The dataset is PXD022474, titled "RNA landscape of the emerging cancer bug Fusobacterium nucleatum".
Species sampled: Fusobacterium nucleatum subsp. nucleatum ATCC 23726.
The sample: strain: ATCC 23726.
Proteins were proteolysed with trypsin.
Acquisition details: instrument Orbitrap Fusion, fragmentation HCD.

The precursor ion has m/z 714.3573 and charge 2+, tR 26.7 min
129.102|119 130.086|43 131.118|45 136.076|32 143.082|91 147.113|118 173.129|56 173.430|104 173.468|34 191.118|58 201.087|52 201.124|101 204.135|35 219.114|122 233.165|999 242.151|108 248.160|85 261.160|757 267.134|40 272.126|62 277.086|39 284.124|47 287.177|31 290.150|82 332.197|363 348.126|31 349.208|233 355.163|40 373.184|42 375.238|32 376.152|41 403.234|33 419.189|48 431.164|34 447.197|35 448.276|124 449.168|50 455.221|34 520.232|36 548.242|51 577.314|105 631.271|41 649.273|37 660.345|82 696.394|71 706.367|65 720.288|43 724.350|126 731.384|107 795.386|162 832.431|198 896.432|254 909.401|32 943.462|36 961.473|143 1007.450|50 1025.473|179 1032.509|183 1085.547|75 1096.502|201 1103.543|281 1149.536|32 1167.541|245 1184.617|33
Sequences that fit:
1. LFAAETAM(+15.99)EVTTK (confidence 99%)
Modified residues: oxidation on M8 | Molecular formula: C62H102N14O22S | Calculated monoisotopic mass: 1426.7014 Da | Precursor error: -0.9 ppm | Bonds covered: 11 of 12 | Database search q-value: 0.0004 | Source protein: Acyl-CoA dehydrogenase, C-terminal domain protein (bcd2, D5RDU9) | Location: 323-335 | Neutral mass: 1426.700 Da | Order taken from the database: L1-F2
Identified fragments: 129.102 (y(1)-H2O), 130.086 (y(1)-NH3), 143.082 (internal AA), 147.113 (y(1)), 173.129 (internal VT-CO), 191.118 (internal FA-CO), 201.087 (internal AE), 201.124 (internal VT), 219.114 (internal FA), 233.165 (a(2)), 248.160 (y(2)), 261.160 (b(2)), 277.086 (internal M(+15.99)E), 290.150 (internal FAA), 332.197 (b(3)), 349.208 (y(3)), 375.238 (a(4)), 376.152 (internal M(+15.99)EV), 403.234 (b(4)), 419.189 (internal FAAE), 448.276 (y(4)), 449.168 (internal ETAM(+15.99)), 577.314 (y(5)), 724.350 (y(6)), 795.386 (y(7)), 896.432 (y(8)), 961.473 (y(9)-CH4SO), 1025.473 (y(9)), 1032.509 (y(10)-CH4SO), 1096.502 (y(10)), 1149.536 (y(11)-H2O), 1167.541 (y(11))